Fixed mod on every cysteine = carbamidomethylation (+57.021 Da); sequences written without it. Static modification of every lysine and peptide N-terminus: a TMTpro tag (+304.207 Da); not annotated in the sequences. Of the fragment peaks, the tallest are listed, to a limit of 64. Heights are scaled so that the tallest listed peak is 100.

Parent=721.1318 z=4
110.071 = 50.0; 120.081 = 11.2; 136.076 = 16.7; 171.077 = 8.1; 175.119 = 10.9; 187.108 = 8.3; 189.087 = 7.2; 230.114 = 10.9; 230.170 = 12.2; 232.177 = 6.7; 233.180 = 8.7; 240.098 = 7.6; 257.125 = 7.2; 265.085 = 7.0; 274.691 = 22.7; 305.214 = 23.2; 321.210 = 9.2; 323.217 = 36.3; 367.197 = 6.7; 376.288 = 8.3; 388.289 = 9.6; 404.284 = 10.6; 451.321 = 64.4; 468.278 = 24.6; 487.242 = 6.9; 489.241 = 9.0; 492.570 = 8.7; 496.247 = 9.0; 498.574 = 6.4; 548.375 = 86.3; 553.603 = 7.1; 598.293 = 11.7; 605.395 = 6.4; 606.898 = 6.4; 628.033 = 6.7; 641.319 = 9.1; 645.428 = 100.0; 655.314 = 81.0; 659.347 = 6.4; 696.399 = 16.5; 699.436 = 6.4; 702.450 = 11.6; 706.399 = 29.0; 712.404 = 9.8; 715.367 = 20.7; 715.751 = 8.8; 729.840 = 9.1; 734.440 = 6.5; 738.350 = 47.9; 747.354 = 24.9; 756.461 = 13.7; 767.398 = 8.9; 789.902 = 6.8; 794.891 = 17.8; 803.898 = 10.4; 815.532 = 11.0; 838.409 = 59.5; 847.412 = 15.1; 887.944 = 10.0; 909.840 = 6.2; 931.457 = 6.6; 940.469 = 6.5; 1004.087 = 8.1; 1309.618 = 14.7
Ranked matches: {"METTHSFGNPSISVSTQQPPK": 0.99}
Chemical formula: C113[13C]14H203N29[15N]4O40S
Mass error: +1.5 ppm
Explained intensity: 69%
Cleavages seen: 11 of 20
Order not fixed by the main ion series: M1-T4, H5-S6, F7-G8, P10-S11, V14-S15, T16-Q18
Annotation: y3 645.43, y2 548.38, b9(2+) 655.31, y1 451.32, b13-H2O(2+) 838.41, imm(H) 110.07, b11-H2O(2+) 738.35, y3(2+) 323.22, b11(2+) 747.35, cleaved tag 305.21, y2(2+) 274.69, b12-H2O(2+) 794.89, b13(2+) 847.41, b9 1309.62, y4-NH3 756.46, b8(2+) 598.29, imm(F) 120.08, int. TQ 230.11, b12(2+) 803.90, b14-H2O(2+) 887.94, b6(2+) 496.25, b4 767.40, int. SV 187.11, int. ST-H2O 171.08, int. ST 189.09, int. QQ 257.13, b6-H2O(2+) 487.24, b15-H2O(2+) 931.46, b15(2+) 940.47

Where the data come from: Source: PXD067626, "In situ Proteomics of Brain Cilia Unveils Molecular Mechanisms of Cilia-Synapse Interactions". Sample from Mus musculus. Recorded for this sample: extract: streptavidin-enriched biotinylated proteins; fraction: fraction 6. Protein digestion was performed with trypsin. Peptide fragmentation: HCD.